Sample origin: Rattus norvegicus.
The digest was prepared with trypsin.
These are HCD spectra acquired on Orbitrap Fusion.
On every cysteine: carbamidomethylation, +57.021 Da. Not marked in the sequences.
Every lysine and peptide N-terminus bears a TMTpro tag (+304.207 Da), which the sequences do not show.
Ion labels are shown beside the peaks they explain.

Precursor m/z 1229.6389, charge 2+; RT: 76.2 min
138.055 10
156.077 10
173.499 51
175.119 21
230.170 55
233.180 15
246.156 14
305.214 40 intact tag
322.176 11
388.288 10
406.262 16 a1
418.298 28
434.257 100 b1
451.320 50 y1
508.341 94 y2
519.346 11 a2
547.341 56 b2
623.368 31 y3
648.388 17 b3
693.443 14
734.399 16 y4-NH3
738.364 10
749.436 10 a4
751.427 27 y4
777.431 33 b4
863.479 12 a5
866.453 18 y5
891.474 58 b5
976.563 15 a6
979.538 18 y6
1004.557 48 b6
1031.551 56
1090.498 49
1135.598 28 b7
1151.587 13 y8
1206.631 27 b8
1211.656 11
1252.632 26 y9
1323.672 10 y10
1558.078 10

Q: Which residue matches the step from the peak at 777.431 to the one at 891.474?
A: With a residue mass of 114.043, asparagine (N) matches the gap of 114.043.

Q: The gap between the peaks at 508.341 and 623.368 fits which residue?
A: The difference is 115.027, which corresponds to aspartate (D), residue mass 115.027.

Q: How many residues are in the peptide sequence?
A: Its length is 17 residues.

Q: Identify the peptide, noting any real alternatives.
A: {"EITENLMATGDLDQDGK": 0.99}

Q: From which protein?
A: Lymphocyte cytosolic protein 1 (Lcp1, A0A8I6G984), residues 144 to 160.

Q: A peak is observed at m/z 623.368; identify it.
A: m/z 623.368 is identified as y3, representing the last 3 residues (DGK), charge 1+.

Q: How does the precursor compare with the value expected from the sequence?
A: That is an error of +3.2 ppm, since the calculated m/z is 1229.6350.

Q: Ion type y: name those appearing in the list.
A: y1, y2, y3, y4, y5, y6, y8, y9 and y10.